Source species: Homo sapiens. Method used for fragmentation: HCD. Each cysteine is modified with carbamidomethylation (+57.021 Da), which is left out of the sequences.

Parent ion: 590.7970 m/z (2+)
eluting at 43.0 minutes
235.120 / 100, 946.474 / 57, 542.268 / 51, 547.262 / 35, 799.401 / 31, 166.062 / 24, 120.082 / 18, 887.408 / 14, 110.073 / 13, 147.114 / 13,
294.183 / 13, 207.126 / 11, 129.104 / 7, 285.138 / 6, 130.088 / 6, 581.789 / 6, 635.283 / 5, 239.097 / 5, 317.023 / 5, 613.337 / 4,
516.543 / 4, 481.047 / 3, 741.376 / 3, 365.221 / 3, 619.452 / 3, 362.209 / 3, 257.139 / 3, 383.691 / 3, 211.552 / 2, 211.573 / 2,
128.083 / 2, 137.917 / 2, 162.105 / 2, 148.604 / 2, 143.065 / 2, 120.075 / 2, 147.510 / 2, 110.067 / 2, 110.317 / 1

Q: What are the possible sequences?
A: {"PHFGETFAFK": "99%"}

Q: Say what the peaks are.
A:
m/z 110.073: Imm-H
m/z 120.082: Imm-F
m/z 129.104: y1-H2O
m/z 130.088: y1-NH3
m/z 147.114: y1
m/z 207.126: a2
m/z 235.120: b2
m/z 285.138: internal HF
m/z 294.183: y2
m/z 365.221: y3
m/z 542.268: y9++
m/z 581.789: p-H2O++
m/z 613.337: y5
m/z 799.401: y7
m/z 887.408: b8
m/z 946.474: y8